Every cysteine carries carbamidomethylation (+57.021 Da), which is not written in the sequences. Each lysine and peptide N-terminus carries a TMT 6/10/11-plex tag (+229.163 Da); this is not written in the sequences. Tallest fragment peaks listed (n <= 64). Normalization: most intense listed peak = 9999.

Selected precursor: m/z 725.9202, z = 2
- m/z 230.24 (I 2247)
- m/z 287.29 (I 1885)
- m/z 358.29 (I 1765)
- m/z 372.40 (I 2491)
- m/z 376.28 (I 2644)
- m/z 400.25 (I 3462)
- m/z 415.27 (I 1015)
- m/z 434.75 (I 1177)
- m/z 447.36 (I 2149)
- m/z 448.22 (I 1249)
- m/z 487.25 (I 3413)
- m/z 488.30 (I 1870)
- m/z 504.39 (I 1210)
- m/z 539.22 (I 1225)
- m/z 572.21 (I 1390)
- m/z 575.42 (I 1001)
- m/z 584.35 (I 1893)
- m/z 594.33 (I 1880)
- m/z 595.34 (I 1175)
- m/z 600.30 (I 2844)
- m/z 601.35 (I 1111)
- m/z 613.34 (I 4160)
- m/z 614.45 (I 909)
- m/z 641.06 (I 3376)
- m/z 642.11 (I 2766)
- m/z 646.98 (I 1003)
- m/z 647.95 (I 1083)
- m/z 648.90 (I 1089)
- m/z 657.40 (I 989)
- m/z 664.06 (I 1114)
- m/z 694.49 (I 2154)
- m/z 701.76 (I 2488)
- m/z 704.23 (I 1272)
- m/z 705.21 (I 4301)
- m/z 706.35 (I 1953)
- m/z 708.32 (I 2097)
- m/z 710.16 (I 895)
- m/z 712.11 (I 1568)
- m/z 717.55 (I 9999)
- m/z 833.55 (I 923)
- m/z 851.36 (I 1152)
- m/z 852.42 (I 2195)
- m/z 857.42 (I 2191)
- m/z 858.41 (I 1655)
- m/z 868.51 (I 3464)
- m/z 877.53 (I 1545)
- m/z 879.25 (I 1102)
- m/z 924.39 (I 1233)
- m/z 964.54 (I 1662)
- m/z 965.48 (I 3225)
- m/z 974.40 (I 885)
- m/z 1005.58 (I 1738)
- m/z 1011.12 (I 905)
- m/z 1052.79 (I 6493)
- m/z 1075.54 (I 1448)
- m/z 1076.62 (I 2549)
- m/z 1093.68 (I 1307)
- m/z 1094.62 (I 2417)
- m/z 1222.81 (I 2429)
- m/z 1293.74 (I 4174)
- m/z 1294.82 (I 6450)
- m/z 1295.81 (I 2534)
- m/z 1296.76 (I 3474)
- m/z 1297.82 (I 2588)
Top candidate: QELEQFAK (firm)
Theoretical neutral mass: 1449.8233 Da; Bond coverage: 6 of 7; Residues the ladder does not order: E4-Q5
Annotation: 358.29 [b_1 or y_1-H2O]; 376.28 [y_1]; 447.36 [y_2]; 487.25 [b_2]; 572.21 [a_3]; 594.33 [y_3]; 600.30 [b_3]; 601.35 [b_3 iso1]; 833.55 [y_5-H2O]; 851.36 [y_5]; 857.42 [b_5]; 964.54 [y_6]; 1075.54 [b_7]; 1076.62 [y_7-NH3]; 1093.68 [y_7]

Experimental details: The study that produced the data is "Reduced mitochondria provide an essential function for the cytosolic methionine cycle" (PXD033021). The sample under study is from Paratrimastix pyriformis. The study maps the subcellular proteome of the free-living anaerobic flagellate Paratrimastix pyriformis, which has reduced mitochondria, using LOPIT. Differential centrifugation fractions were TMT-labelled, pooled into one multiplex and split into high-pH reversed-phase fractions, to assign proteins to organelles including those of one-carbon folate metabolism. Sample details: material: cells; tmt channels: differential centrifugation subcellular fractions (LOPIT). Protease for the digest: trypsin. Instrument: Orbitrap Fusion, CID. Expect fragment mass errors of up to 0.5 m/z.